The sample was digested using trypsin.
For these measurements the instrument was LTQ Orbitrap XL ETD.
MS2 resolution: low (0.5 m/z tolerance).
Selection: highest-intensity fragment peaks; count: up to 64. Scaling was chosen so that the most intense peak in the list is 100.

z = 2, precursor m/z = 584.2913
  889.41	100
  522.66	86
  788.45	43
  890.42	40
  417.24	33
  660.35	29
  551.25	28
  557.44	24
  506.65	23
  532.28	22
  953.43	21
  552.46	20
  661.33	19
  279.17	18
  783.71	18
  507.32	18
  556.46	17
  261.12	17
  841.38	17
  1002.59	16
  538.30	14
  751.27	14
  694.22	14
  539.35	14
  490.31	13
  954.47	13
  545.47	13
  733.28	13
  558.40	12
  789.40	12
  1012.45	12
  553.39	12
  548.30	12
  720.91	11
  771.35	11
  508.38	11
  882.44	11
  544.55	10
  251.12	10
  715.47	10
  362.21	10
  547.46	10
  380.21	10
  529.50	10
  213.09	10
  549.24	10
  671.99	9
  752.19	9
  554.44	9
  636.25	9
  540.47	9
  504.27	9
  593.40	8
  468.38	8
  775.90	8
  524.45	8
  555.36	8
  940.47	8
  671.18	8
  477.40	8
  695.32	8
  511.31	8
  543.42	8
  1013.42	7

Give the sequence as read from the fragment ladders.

A neutral mass of 1166.568 Da follows from the precursor at m/z 584.2913 with charge 2+.

Reading the y ions from the C-terminus, with water plus a proton (19.018) as the start:
y 417.24: +398.22 = an unassigned stretch
y 532.28: +115.04 = D
y 660.35: +128.07 = K/Q
y 788.45: +128.10 = K/Q
y 889.41: +100.96 = T
y 1002.59: +113.18 = L/I
Taking the last y ion from MH+ leaves 164.99 = an unassigned stretch

b-ion series, N-terminus onward, starting at 1.007 (a proton):
b2 279.17: +278.16 = perhaps D + Y, or F + M, or M + M(+15.99) (order unknown)
b3 380.21: +101.04 = T
b5 636.25: +256.04 = a gap consistent with K/Q + K/Q
b6 751.27: +115.02 = D
Remainder from the last b ion to MH+ minus water: 398.29 = an unassigned stretch

These singly charged ions give only part of the sequence: [164.99 Da]LT(K/Q)(K/Q)D[398.22 Da]. Read L as L or I.

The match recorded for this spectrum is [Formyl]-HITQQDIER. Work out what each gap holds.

[Formyl]-H accounts for the 164.99 gap (calc. 165.054).
IER accounts for the 398.22 gap (calc. 398.228).
Peptide mass: 1166.568 Da (calculated).

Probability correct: 85%
Marked peaks:
  251.12 a2+
  261.12 b2-H2O+
  279.17 b2+
  362.21 b3-H2O+
  380.21 b3+
  417.24 y3+
  490.31 b4-H2O+
  532.28 y4+
  636.25 b5+
  660.35 y5+
  733.28 b6-H2O+
  751.27 b6+
  771.35 y6-NH3+
  788.45 y6+
  789.40 y6+ iso1
  889.41 y7+
  890.42 y7+ iso1
  1002.59 y8+